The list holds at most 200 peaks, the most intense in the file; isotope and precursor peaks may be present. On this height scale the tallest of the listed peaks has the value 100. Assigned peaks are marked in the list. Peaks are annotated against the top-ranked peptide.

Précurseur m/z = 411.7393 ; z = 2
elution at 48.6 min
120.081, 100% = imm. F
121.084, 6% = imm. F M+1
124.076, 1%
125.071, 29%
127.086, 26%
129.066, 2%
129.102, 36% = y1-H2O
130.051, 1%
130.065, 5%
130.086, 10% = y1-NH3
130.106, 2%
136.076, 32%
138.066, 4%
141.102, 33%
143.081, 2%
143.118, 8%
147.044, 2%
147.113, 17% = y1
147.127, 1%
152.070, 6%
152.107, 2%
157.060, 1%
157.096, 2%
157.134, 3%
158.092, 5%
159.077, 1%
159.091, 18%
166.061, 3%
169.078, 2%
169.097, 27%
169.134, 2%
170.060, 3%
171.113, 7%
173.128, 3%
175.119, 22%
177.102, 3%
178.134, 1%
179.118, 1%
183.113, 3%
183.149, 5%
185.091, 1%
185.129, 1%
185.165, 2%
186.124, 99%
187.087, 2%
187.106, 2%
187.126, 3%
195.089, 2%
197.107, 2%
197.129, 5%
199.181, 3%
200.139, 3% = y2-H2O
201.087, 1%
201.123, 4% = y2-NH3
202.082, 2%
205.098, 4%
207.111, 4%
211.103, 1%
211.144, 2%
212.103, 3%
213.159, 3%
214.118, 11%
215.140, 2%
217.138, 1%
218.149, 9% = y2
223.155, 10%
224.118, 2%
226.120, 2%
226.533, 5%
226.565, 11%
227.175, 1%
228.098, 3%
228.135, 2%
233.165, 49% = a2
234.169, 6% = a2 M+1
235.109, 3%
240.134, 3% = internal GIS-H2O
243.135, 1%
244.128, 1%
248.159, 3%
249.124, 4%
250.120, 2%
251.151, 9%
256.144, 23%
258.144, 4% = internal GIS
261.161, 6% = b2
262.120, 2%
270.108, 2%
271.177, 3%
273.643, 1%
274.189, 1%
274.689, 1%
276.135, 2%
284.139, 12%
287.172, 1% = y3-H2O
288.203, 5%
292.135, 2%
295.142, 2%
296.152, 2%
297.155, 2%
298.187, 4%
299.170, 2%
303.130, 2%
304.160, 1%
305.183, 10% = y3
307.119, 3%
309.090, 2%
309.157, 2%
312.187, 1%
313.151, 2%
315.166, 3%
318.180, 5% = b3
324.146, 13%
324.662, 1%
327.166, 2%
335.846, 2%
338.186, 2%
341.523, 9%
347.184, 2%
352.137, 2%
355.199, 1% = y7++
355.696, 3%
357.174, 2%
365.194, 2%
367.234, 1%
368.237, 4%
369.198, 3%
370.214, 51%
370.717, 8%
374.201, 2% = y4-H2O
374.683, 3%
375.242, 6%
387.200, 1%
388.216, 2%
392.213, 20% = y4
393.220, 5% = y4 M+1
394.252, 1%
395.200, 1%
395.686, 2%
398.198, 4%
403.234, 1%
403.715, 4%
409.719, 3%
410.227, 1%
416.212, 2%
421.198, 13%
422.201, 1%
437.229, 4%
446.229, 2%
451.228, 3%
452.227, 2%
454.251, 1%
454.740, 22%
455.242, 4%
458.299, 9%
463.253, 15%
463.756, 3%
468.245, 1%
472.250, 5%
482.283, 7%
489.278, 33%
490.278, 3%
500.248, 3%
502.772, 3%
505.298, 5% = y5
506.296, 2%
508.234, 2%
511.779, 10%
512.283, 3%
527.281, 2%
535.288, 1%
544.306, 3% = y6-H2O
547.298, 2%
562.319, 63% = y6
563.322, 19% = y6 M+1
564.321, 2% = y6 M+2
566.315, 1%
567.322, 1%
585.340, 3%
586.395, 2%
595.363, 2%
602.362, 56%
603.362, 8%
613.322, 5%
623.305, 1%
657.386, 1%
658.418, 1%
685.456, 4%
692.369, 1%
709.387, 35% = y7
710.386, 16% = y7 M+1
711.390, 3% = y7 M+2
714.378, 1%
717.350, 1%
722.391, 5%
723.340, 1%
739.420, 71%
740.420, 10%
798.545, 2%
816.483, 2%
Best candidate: LFGISSAK
Probability correct: 0.99
Mods: none; Calculated mass: 821.4647 Da; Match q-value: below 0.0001

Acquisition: Sample organism: Fervidobacterium pennivorans DSM 9078. Protease used: trypsin. Acquisition was done on Orbitrap Exploris 480.